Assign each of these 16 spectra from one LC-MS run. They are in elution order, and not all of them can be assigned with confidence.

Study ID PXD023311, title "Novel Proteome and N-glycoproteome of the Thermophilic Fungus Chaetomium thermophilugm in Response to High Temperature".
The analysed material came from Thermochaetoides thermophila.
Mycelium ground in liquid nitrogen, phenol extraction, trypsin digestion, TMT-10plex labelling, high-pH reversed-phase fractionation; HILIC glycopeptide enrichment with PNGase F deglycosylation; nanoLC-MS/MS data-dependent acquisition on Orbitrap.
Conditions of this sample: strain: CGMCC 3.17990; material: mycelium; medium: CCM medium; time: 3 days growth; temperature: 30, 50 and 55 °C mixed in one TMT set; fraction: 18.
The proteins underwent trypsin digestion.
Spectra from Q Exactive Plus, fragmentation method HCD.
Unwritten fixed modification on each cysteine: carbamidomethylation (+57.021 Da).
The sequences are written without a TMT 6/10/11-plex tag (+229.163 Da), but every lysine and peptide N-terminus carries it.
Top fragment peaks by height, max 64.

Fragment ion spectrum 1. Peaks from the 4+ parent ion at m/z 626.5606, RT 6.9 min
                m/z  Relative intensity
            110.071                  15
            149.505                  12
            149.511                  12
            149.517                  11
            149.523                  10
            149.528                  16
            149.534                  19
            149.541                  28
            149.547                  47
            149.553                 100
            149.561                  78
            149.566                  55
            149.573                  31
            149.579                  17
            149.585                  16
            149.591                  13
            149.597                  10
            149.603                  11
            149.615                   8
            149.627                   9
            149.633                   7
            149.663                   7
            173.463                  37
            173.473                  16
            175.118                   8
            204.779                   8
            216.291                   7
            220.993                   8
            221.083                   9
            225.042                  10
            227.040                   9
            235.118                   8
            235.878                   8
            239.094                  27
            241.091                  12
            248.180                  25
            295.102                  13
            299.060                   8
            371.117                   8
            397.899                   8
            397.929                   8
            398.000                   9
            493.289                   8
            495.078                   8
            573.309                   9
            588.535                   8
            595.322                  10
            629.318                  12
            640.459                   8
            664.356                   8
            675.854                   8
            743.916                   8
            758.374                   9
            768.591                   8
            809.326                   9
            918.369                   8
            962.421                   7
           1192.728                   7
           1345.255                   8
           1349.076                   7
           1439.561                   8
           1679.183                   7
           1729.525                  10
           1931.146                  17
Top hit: no reliable match

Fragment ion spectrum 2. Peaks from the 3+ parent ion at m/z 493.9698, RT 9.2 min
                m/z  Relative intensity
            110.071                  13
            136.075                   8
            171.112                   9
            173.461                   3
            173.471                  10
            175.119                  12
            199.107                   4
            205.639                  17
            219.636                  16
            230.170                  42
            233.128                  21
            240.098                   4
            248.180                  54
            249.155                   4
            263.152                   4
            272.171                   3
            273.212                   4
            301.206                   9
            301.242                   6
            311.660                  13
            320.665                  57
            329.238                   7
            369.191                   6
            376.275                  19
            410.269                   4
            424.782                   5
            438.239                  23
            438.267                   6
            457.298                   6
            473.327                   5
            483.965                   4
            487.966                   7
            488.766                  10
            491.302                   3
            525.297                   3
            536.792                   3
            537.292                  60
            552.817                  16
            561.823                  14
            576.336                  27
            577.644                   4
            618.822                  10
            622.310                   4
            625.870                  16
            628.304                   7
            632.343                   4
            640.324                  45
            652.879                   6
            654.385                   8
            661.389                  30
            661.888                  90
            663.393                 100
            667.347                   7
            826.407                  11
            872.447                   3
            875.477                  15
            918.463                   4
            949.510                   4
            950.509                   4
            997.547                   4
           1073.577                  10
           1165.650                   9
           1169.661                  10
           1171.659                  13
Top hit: VSSEKDK
Confidence: low
Also possible: none close
Ion assignments:
* 376.275 = y(1)
* 491.302 = y(2)
* 424.782 = y(3)^2
* 576.336 = y(6)^2
* 329.238 = b(1)
* 632.343 = b(4)
* 552.817 = b(6)^2
* 301.242 = a(1)
* 487.966 = p-H2O^3
* 230.170 = tag ion

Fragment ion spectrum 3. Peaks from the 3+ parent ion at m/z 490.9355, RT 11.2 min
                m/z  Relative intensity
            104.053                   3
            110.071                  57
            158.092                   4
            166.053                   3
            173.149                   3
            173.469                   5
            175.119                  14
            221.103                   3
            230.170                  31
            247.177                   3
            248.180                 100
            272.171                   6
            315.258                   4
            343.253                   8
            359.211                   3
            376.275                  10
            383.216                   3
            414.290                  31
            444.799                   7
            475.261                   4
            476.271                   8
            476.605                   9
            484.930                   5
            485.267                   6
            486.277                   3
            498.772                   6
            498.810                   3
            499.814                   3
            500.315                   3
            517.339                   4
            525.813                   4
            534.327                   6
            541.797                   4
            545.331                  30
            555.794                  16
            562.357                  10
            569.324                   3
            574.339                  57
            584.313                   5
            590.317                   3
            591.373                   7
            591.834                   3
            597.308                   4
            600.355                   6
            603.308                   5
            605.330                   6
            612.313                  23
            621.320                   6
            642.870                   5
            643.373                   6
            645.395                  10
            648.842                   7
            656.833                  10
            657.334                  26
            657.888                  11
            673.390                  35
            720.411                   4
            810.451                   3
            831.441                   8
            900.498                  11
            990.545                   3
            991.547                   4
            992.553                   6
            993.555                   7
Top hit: not identified

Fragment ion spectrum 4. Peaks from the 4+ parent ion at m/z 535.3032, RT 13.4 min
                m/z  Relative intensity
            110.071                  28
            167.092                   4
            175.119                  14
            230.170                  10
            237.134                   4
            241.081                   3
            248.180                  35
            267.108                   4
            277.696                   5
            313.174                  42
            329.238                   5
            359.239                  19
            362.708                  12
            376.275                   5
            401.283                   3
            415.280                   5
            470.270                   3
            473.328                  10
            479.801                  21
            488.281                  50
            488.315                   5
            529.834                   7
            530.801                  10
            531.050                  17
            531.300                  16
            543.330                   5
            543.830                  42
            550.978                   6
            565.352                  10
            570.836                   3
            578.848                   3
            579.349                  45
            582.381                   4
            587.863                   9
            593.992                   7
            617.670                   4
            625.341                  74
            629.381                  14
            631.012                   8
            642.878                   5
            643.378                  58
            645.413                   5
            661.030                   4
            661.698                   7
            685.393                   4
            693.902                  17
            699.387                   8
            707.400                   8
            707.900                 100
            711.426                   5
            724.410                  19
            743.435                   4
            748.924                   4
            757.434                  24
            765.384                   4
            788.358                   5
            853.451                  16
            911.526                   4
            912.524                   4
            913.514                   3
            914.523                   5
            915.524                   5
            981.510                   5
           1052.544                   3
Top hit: no confident match

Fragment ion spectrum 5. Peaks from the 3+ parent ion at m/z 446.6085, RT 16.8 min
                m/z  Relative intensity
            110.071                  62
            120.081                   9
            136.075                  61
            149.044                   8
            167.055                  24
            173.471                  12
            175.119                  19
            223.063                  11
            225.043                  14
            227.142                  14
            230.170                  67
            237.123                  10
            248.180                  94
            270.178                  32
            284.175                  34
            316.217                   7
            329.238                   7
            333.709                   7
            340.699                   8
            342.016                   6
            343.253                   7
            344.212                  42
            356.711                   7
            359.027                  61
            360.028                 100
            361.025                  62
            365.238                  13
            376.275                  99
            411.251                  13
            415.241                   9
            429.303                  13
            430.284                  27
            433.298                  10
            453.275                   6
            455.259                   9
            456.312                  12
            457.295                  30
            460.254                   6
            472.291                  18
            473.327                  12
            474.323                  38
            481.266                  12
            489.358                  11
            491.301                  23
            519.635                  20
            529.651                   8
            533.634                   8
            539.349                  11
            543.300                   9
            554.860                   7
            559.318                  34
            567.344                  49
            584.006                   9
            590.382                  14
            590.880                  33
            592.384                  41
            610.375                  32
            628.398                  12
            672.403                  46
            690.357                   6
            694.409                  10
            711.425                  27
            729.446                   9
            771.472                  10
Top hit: VTHVLSPLSR
Confidence: high
Also possible: none close
Ion assignments:
* 175.119 = y(1)
* 472.291 = y(4)
* 559.318 = y(5)
* 672.403 = y(6)
* 771.472 = y(7)
* 329.238 = b(1)
* 430.284 = b(2)
* 567.344 = b(3)
* 284.175 = b(3)^2
* 333.709 = b(4)^2
* 455.259 = y(4)-NH3
* 539.349 = a(3)
* 110.071 = imm H
* 230.170 = tag ion

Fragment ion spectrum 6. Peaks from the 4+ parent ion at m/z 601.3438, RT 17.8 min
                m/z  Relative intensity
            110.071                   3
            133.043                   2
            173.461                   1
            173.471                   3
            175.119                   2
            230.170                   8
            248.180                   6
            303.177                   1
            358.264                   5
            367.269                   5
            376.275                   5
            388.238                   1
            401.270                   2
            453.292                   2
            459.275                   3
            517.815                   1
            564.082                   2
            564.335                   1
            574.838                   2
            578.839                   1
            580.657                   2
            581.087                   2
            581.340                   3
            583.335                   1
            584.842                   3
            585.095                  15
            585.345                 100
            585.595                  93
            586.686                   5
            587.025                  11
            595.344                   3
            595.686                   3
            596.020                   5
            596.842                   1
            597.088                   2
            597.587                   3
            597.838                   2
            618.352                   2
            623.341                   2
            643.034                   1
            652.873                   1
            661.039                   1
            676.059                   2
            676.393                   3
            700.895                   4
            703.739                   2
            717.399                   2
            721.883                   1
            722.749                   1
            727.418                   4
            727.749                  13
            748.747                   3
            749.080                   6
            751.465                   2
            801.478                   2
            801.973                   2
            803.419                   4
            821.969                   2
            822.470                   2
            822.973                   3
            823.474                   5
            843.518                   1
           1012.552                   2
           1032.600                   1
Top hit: no reliable match

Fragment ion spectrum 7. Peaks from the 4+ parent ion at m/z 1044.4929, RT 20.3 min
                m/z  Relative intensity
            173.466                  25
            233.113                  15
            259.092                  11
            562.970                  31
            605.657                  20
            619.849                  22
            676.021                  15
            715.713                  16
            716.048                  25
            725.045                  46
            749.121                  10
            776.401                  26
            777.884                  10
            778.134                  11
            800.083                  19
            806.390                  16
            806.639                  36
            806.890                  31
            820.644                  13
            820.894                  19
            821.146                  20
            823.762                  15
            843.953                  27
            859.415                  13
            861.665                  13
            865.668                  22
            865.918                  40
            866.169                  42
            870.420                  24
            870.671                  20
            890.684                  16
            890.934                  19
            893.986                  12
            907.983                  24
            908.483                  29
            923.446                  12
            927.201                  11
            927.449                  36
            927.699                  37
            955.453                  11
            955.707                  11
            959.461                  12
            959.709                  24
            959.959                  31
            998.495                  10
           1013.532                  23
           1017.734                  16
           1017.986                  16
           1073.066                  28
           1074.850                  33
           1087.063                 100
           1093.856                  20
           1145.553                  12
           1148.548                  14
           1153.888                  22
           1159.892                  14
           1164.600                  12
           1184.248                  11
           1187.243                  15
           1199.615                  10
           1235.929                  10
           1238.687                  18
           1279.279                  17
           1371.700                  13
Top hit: no reliable match

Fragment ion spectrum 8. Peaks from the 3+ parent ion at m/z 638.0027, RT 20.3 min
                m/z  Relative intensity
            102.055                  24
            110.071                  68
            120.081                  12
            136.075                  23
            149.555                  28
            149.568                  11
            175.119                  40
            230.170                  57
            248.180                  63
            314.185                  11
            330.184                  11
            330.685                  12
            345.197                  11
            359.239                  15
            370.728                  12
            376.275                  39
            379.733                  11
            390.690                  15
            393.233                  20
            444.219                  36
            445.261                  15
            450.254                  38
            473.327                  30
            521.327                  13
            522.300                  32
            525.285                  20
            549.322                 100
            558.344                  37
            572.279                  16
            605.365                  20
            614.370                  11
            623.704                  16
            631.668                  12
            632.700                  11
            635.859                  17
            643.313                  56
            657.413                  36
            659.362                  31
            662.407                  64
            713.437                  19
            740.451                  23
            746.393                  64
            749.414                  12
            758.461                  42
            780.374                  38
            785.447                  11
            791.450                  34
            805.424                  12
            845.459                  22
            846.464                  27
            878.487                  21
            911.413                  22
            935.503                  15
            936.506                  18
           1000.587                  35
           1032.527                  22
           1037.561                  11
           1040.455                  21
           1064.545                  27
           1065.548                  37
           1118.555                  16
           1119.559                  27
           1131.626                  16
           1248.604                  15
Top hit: unknown
Several fragments fit a peptide of similar m/z: GYVIESGEVSHYALR (3+), giving y(1) 175.119, y(3) 359.239, b(2) 450.254, y(4) 522.300, b(3) 549.322, y(5) 659.362, b(4) 662.407, y(6) 746.393, b(5) 791.450, y(7) 845.459, b(6) 878.487, b(7) 935.503, b(8) 1064.545, y(10) 1118.555

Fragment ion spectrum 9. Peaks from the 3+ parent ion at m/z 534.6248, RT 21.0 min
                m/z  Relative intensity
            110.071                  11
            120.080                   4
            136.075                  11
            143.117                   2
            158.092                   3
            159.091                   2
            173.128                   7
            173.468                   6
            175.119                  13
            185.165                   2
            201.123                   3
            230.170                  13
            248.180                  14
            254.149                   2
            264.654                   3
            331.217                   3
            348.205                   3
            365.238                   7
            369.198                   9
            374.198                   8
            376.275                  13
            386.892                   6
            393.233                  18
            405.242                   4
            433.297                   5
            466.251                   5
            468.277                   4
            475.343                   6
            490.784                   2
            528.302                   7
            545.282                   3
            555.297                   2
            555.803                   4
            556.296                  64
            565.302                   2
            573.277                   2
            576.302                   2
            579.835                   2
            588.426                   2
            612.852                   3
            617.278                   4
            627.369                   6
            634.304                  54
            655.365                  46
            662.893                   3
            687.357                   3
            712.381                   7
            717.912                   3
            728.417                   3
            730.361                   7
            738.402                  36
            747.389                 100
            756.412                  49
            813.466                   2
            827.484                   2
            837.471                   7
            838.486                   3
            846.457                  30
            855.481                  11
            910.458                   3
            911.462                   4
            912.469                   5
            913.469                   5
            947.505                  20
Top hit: not identified

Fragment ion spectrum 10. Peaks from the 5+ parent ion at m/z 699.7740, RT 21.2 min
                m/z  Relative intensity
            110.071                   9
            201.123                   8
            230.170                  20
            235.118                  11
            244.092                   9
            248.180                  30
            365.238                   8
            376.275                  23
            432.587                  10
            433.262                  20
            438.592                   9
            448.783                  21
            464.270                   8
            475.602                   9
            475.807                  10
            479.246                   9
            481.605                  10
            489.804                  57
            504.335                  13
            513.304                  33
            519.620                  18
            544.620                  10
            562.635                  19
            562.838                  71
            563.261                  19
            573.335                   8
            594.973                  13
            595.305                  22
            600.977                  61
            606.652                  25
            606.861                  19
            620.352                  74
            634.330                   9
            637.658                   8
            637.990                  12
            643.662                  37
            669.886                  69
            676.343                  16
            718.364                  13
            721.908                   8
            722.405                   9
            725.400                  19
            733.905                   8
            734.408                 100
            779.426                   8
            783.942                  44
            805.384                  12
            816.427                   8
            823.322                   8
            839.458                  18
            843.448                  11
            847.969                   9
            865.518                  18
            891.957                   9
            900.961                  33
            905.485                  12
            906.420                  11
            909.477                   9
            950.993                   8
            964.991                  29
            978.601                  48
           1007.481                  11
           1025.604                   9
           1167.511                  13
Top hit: unassigned

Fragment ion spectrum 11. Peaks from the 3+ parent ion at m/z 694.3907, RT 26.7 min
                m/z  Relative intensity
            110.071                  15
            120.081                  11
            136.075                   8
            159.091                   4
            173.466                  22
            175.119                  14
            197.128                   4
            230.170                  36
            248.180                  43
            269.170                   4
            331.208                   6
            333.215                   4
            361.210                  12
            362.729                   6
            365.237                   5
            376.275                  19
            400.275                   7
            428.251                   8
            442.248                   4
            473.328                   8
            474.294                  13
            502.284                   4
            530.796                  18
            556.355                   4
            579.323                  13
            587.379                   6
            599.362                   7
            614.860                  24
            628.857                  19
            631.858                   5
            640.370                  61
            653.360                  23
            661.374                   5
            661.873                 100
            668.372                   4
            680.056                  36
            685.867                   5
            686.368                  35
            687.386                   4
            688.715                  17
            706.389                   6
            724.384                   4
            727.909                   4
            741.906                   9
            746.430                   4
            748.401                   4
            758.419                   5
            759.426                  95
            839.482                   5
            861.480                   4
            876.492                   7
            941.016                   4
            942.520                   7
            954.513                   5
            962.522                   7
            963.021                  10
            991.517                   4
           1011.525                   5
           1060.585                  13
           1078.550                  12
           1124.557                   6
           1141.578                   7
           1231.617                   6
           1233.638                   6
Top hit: not identified

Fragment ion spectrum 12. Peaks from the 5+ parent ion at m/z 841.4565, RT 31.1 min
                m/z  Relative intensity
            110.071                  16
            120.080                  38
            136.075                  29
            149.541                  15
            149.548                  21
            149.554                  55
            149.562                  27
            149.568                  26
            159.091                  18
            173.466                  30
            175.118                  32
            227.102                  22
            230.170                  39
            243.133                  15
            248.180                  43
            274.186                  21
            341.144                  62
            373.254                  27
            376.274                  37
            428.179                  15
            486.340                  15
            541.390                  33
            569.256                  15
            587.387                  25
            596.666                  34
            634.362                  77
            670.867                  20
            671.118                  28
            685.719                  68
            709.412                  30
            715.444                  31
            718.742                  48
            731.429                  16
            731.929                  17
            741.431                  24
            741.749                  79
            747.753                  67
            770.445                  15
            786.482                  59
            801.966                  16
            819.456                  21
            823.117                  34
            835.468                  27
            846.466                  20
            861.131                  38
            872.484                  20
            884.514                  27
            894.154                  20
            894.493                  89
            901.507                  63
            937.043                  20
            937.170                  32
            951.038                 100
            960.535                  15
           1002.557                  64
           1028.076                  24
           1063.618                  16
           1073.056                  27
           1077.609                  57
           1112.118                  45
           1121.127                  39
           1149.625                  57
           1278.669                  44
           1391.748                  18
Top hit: unknown

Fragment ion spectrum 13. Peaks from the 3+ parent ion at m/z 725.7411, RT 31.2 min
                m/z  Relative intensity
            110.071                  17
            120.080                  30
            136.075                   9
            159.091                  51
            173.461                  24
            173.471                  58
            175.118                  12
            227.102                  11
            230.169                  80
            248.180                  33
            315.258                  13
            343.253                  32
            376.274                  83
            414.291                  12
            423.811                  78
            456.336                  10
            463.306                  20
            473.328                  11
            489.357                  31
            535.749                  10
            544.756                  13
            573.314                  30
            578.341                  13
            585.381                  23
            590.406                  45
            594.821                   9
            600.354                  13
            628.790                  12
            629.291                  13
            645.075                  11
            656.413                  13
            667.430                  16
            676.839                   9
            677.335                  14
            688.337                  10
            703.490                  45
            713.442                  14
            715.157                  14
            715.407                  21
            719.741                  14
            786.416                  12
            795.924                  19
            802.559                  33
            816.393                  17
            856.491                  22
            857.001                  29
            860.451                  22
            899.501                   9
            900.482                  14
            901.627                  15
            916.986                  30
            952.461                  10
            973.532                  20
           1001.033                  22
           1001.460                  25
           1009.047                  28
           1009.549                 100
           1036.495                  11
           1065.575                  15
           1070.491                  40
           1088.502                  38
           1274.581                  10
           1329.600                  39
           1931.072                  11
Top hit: EVDDQGQSWVVITLK
Confidence: very high
Also possible: none close
Ion assignments:
* 376.274 = y(1)
* 489.357 = y(2)
* 590.406 = y(3)
* 703.490 = y(4)
* 802.559 = y(5)
* 901.627 = y(6)
* 573.314 = y(13)^3
* 688.337 = b(4)
* 816.393 = b(5)
* 1088.502 = b(8)
* 1274.581 = b(9)
* 900.482 = y(14)-NH3^2
* 1070.491 = b(8)-H2O
* 719.741 = p-H2O^3
* 159.091 = imm W
* 230.169 = tag ion
Probable co-eluting peptide: GAEIADIVLPGAAYTEK (3+), giving b(4) 600.354, b(6) 786.416, b(7) 899.501, y(8) 1065.575

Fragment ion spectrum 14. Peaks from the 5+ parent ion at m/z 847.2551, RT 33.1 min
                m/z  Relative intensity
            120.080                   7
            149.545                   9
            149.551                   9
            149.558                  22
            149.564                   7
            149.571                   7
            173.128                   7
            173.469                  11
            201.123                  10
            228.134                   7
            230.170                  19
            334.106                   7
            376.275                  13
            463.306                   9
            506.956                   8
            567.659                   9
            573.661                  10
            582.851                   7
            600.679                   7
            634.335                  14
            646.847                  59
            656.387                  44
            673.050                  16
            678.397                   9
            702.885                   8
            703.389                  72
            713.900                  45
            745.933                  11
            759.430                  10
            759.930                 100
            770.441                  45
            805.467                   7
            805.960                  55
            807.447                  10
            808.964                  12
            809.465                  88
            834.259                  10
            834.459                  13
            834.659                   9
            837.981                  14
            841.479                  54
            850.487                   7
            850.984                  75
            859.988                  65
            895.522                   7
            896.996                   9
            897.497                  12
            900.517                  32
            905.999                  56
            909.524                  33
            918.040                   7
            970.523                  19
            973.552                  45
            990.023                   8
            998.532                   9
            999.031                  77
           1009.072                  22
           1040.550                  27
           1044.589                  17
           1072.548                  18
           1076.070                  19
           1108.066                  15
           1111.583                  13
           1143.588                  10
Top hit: unidentified

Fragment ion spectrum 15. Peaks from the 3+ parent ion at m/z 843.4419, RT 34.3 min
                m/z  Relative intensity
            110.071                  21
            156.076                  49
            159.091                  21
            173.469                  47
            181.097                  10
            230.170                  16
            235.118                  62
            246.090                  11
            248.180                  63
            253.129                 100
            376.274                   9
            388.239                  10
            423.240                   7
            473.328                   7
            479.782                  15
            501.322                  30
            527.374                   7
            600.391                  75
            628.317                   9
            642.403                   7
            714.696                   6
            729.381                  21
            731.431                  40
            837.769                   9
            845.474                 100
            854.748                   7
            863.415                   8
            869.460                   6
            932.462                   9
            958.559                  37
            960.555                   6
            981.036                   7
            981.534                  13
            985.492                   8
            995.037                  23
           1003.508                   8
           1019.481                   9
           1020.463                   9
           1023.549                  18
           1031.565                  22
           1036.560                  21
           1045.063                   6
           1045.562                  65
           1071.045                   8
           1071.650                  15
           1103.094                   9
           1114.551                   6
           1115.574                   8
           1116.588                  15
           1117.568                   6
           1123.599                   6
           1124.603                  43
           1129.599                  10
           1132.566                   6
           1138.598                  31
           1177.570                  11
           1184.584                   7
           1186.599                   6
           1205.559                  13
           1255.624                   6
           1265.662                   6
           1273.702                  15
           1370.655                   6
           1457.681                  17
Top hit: unidentified

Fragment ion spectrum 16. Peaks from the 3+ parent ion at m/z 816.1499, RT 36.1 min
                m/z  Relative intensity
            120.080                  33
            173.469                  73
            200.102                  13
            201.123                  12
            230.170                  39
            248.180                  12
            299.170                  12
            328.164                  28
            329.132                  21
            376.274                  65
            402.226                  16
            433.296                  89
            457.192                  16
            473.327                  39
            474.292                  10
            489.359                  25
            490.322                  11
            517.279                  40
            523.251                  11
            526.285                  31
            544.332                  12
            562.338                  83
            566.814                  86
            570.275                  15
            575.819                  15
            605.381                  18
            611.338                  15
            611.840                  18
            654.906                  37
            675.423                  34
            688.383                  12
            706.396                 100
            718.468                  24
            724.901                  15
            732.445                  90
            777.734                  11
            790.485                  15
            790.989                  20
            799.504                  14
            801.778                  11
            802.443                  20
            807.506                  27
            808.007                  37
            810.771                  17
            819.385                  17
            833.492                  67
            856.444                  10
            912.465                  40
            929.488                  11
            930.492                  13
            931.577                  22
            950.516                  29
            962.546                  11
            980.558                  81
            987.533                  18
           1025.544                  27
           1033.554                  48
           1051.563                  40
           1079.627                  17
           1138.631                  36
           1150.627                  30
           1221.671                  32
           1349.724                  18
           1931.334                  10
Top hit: ATFFTDILPPEQAALLLK
Confidence: low
Also possible: none close
Ion assignments:
* 376.274 = y(1)
* 489.359 = y(2)
* 654.906 = y(10)^2
* 912.465 = b(6)
* 1025.544 = b(7)
* 1138.631 = b(8)
* 120.080 = imm F
* 230.170 = tag ion